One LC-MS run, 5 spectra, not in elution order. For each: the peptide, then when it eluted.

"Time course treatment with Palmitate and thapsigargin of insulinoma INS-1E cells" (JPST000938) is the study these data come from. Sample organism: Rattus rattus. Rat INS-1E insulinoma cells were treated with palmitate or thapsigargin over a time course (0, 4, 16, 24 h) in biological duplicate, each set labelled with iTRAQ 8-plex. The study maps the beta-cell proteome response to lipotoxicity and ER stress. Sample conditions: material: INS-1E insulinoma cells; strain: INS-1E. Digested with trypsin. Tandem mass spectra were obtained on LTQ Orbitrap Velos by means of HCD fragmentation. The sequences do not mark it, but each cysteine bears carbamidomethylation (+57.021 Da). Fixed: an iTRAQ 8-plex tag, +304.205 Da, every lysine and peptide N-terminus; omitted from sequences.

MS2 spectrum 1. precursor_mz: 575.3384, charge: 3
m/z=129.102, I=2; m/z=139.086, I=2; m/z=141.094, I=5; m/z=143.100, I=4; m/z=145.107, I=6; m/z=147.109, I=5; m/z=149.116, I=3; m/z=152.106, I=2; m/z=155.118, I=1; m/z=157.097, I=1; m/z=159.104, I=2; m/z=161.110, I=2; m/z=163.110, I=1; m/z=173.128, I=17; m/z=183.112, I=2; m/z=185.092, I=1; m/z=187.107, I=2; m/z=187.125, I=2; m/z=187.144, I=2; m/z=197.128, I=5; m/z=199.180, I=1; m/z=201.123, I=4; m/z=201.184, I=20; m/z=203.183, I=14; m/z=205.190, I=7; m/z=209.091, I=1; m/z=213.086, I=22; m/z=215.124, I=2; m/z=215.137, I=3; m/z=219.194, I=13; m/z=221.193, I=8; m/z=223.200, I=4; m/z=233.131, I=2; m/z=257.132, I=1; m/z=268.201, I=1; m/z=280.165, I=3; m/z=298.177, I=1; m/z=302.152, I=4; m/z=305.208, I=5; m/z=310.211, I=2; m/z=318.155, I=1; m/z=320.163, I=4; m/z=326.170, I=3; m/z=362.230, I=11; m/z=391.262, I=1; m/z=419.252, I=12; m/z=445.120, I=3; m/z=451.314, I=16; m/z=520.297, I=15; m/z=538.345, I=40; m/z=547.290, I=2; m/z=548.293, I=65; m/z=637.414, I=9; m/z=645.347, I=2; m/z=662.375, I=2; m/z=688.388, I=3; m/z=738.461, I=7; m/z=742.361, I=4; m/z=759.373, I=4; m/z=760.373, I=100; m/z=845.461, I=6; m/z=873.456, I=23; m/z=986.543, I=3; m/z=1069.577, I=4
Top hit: GGEPDLLTVSK (0.99)
Fragment matches: 173.128 internal TV-CO, 183.112 internal TV-H2O, 185.092 internal PD-CO, 187.107 internal VS, 187.144 internal LT-CO, 197.128 internal LT-H2O, 201.123 internal TV, 213.086 internal PD, 215.137 internal LT, 305.208 whole tag, 326.170 internal PDL, 362.230 b1, 391.262 a2, 419.252 b2, 451.314 y1, 520.297 a3, 538.345 y2, 548.293 b3, 637.414 y3, 645.347 b4, 738.461 y4, 742.361 b5-H2O, 760.373 b5, 845.461 a6, 873.456 b6, 986.543 b7, 1069.577 b8-H2O
Retention time: 56.5 min

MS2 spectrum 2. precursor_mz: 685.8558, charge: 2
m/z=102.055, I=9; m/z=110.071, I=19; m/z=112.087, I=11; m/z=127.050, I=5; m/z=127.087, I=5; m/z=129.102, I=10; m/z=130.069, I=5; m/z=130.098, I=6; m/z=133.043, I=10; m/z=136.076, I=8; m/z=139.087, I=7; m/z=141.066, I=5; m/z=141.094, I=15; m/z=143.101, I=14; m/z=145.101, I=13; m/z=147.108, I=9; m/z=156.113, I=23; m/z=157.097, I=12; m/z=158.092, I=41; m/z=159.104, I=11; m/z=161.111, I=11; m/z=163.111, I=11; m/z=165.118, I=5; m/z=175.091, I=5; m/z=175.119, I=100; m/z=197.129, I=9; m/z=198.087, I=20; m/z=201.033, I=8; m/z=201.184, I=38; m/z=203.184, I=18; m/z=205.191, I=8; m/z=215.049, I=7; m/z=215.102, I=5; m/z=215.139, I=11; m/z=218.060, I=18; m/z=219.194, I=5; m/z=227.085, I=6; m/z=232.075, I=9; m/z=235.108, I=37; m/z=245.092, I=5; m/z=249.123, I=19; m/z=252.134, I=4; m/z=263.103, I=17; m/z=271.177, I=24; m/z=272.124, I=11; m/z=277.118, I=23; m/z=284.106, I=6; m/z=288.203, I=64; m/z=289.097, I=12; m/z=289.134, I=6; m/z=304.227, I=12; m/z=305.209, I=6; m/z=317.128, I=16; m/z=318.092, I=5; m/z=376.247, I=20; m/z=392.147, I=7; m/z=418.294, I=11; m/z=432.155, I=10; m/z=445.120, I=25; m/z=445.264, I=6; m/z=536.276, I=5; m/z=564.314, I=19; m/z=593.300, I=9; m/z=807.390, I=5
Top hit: ACGVDFEIR (0.99)
Fragment matches: 102.055 imm(E), 112.087 imm(R-NH3), 133.043 imm(C(cam)), 158.092 y1-NH3, 175.119 y1, 271.177 y2-NH3, 272.124 internal GVD, 288.203 y2, 305.209 whole tag, 317.128 internal CGV, 376.247 b1, 392.147 internal DFE, 432.155 internal CGVD, 536.276 b2, 564.314 y4, 593.300 b3, 807.390 b5
Retention time: 56.3 min

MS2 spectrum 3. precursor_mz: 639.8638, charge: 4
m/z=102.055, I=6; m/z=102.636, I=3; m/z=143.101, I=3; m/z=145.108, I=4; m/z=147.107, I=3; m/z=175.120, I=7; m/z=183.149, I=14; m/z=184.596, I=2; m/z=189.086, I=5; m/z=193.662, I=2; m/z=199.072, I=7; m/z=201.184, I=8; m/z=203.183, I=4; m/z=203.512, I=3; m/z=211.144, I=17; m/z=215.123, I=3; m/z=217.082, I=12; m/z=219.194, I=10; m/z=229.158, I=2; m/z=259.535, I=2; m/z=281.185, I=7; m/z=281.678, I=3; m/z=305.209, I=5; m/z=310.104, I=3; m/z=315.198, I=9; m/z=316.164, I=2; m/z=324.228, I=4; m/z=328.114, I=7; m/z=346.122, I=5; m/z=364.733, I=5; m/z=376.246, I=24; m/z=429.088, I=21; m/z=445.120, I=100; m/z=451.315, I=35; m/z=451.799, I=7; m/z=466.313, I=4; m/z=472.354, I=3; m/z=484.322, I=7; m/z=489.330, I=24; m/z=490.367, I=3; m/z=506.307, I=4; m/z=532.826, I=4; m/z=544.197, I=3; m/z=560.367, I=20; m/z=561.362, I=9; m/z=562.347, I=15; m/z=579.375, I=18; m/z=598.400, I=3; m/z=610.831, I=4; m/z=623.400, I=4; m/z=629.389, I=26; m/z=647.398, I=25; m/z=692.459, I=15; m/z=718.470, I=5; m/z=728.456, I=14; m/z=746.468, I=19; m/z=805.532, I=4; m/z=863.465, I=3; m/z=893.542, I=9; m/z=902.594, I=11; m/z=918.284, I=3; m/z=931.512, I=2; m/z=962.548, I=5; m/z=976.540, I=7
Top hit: ALASVFSEESELSPLLQK (0.99)
Fragment matches: 102.055 imm(E), 183.149 internal PL-CO, 189.086 internal SE-CO, 199.072 internal SE-H2O, 211.144 internal PL, 217.082 internal SE, 281.678 y2-NH3++, 305.209 whole tag, 324.228 internal PLL, 328.114 internal SEE-H2O, 346.122 internal SEE, 376.246 b1, 451.315 y1, 451.799 y5++, 489.330 b2, 560.367 b3, 561.362 y2-H2O, 562.347 y2-NH3, 579.375 y2, 629.389 b4-H2O, 647.398 b4, 692.459 y3, 718.470 a5, 728.456 b5-H2O, 746.468 b5, 805.532 y4, 893.542 b6, 902.594 y5, 962.548 b7-H2O
Retention time: 84.2 min

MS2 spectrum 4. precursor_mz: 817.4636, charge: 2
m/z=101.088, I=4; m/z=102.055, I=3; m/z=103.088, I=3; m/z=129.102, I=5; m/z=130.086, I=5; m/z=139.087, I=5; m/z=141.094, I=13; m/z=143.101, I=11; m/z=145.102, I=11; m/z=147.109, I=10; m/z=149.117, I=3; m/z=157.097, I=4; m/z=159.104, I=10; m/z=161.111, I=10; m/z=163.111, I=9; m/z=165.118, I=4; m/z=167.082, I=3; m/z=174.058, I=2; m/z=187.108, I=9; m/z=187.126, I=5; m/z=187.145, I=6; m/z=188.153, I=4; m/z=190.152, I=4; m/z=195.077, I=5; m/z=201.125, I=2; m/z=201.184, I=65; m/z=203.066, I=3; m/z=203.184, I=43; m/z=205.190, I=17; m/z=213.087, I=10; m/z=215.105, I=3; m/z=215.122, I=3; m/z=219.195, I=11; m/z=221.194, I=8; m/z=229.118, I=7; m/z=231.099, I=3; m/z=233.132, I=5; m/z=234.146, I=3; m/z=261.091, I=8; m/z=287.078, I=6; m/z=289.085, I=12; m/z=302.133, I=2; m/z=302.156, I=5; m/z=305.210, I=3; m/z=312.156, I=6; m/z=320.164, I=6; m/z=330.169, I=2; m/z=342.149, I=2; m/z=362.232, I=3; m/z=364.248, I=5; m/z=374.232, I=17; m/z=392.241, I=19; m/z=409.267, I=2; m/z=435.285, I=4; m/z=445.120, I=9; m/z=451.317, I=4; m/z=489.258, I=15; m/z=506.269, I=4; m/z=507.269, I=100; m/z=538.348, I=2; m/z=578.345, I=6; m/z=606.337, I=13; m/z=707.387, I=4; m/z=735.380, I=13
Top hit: SDVETIFSK (0.99)
Fragment matches: 102.055 imm(E), 305.210 whole tag, 312.156 internal VET-H2O, 330.169 internal VET, 364.248 a1, 392.241 b1, 451.317 y1, 489.258 b2-H2O, 507.269 b2, 538.348 y2, 578.345 a3, 606.337 b3, 707.387 a4, 735.380 b4
Retention time: 61.0 min

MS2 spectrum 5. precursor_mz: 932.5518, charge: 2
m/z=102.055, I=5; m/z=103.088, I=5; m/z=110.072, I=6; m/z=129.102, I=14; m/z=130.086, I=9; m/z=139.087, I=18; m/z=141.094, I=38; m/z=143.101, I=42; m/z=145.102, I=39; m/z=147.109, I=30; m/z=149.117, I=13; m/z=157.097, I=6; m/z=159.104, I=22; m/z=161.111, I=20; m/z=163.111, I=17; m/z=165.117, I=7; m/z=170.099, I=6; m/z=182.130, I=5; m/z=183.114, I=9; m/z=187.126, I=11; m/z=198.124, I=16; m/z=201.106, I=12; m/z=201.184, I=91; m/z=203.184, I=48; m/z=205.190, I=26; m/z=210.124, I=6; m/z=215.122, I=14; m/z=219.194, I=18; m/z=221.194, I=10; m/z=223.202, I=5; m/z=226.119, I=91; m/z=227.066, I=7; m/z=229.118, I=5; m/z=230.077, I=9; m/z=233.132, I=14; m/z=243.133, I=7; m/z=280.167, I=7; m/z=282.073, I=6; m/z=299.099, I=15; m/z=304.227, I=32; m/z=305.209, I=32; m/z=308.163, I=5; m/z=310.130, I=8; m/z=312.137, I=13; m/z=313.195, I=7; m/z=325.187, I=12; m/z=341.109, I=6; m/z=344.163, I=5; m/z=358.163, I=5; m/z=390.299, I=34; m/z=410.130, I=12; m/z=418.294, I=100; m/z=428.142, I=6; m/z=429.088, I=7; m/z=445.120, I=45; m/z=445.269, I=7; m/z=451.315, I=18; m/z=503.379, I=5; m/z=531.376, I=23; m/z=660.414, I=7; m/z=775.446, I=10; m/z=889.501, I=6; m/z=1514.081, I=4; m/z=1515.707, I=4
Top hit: ILEDNSIPQVK (0.99)
Fragment matches: 102.055 imm(E), 305.209 whole tag, 390.299 a1, 418.294 b1, 451.315 y1, 503.379 a2, 531.376 b2, 660.414 b3, 775.446 b4
Retention time: 63.6 min